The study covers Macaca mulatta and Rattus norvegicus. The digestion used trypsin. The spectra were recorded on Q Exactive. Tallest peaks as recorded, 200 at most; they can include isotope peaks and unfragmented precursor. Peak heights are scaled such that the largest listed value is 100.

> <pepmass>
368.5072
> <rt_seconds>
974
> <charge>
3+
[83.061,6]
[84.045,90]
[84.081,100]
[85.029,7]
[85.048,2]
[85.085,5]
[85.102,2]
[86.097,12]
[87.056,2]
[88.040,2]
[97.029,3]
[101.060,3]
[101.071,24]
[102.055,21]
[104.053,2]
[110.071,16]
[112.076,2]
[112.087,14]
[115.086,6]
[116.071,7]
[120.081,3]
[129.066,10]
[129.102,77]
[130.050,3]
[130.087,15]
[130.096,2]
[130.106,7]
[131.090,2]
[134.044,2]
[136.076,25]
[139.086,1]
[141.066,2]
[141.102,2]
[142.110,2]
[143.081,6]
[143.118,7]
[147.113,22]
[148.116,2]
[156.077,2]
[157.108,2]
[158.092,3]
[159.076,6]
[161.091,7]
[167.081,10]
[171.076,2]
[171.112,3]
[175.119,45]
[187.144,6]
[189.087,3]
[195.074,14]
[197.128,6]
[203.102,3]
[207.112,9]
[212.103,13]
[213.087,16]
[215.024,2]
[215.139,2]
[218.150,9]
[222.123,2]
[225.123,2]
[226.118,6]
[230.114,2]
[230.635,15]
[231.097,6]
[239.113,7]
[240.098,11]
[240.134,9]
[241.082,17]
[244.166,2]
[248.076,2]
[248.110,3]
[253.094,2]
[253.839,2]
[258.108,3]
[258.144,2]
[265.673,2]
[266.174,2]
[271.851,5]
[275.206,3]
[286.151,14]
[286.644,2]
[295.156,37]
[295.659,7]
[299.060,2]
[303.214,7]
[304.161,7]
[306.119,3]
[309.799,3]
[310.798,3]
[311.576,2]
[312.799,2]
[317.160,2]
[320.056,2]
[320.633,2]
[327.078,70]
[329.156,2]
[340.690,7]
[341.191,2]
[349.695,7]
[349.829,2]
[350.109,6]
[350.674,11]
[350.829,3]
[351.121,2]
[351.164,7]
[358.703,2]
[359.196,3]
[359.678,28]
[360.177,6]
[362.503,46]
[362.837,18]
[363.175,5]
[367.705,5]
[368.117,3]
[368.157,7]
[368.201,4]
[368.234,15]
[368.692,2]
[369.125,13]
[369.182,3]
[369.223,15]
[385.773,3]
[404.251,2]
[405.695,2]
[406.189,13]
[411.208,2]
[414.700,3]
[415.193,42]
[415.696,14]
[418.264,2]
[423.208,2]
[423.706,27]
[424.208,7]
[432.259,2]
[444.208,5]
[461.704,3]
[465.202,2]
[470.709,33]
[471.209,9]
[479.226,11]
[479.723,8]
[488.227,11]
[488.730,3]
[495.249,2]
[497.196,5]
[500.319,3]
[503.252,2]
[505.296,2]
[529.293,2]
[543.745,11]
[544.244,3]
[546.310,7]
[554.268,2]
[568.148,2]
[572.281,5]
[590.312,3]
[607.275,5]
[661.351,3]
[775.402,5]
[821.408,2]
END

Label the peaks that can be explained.
84.045 imm E-H2O, 85.048 imm E-H2O iso1, 101.071 a1, 102.055 imm E, 112.087 imm R-NH3, 157.108 y1-H2O, 158.092 y1-NH3, 175.119 y1, 222.123 y3-NH3^2, 230.114 a2, 230.635 y3^2, 240.098 b2-H2O, 241.082 b2-NH3, 258.108 b2, 286.151 y2-H2O, 286.644 y4-NH3^2, 295.156 y4^2, 295.659 y4^2 iso1, 304.161 y2, 350.674 y5-H2O^2, 351.164 y5-NH3^2, 359.678 y5^2, 360.177 y5^2 iso1, 362.503 parent-H2O^3, 362.837 parent-H2O^3 iso1, 363.175 parent-H2O^3 iso2, 414.700 y6-H2O^2, 415.193 y6-NH3^2, 415.696 y6-NH3^2 iso1, 423.706 y6^2, 424.208 y6^2 iso1, 465.202 b7^2, 479.226 y7-H2O^2, 488.227 y7^2, 488.730 y7^2 iso1, 497.196 b4-H2O, 572.281 y4-NH3

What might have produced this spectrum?
#1 QEQEERER (prob. 99%)
Probably co-isolated: KEDAAGEKEK [z=3] - 147.113 y1, 258.144 b2, 404.251 y3, 444.208 b4, 590.312 y5, 661.351 y6